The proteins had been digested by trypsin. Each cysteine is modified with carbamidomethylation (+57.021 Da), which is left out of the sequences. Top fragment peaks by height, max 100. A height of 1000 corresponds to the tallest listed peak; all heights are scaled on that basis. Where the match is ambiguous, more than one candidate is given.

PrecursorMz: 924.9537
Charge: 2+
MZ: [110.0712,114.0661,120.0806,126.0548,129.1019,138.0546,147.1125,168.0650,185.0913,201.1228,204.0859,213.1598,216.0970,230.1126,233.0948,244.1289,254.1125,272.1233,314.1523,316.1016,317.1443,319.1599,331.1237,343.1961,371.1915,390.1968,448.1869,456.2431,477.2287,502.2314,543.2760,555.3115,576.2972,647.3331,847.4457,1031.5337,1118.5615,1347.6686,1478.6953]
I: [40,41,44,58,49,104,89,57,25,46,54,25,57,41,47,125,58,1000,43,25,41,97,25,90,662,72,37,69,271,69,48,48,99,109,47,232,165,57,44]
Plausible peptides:
1) [+43.0058]-VEVMVCGGSSIGALEAAR - 0.40
Neutral mass: 1847.893 Da
Ion assignments: int SI (201.1228), a2+ (244.1289), b2-H2O+ (254.1125), b2+ (272.1233), a3+ (343.1961), b3+ (371.1915), b4+ (502.2314), y11+ (1031.5337), y14+ (1347.6686), y15+ (1478.6953)